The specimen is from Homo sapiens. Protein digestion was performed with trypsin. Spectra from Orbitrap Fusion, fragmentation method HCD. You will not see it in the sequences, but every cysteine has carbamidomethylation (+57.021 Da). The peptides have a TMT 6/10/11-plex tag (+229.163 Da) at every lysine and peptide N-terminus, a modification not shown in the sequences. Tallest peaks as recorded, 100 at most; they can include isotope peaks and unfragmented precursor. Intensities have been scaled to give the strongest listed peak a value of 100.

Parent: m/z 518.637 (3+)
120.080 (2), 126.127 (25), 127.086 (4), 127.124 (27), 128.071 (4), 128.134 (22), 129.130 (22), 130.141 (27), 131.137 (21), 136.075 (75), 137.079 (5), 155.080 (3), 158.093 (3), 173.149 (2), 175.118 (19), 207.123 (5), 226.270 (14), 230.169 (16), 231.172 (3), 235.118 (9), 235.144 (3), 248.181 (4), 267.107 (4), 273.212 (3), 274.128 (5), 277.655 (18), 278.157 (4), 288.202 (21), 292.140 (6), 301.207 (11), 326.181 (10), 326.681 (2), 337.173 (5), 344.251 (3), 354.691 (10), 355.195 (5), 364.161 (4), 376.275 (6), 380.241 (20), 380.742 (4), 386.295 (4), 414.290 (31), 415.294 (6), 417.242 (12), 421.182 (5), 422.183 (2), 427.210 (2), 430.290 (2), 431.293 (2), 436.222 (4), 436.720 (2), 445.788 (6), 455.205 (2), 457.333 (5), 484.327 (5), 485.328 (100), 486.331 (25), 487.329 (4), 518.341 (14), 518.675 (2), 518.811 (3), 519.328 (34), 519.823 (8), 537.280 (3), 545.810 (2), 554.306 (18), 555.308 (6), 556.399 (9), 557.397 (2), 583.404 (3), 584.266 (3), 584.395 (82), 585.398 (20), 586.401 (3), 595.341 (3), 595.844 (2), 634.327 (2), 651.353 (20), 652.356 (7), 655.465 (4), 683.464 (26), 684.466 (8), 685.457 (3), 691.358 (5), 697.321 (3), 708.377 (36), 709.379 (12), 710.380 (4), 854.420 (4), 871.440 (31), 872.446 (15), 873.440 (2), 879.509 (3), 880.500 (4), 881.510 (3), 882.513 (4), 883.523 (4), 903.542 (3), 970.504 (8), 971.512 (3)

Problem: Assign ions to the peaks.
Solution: reporter ion = 126.127; internal GP-CO = 127.086; reporter ion = 127.124; reporter ion = 128.134; reporter ion = 129.130; reporter ion = 130.141; reporter ion = 131.137; imm(Y) = 136.075; imm(Y) isotope = 137.079; internal GP = 155.080; y1-NH3 = 158.093; y1 = 175.118; internal PH-CO = 207.123; tag ion = 230.169; tag ion isotope = 231.172; internal PH = 235.118; internal HE = 267.107; a1 = 273.212; y4^2+ = 277.655; y4^2+ isotope = 278.157; y2 = 288.202; internal GPH = 292.140; b1 = 301.207; y5^2+ = 326.181; y5^2+ isotope = 326.681; y6^2+ = 354.691; y6^2+ isotope = 355.195; internal PHE = 364.161; a2 = 386.295; b2 = 414.290; b2 isotope = 415.294; y3 = 417.242; internal GPHE = 421.182; internal GPHE isotope = 422.183; y7^2+ = 436.222; y7^2+ isotope = 436.720; internal YGPH = 455.205; a3 = 457.333; b3 = 485.328; b3 isotope = 486.331; y4-NH3 = 537.280; y4 = 554.306; y4 isotope = 555.308; a4 = 556.399; b4 = 584.395; b4 isotope = 585.398; b4 2nd isotope = 586.401; y5-NH3 = 634.327; y5 = 651.353; y5 isotope = 652.356; a5 = 655.465; b5 = 683.464; b5 isotope = 684.466; y6 = 708.377; y6 isotope = 709.379; y6 2nd isotope = 710.380; y7-NH3 = 854.420; y7 = 871.440; y7 isotope = 872.446; b7 = 903.542; y8 = 970.504; y8 isotope = 971.512

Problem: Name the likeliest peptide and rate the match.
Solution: ALAVVYGPHEIR
Probability: 99%
Alternatives: none found

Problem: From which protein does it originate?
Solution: Exosome complex component RRP41 (EXOSC4, Q9NPD3), residues 48 to 59.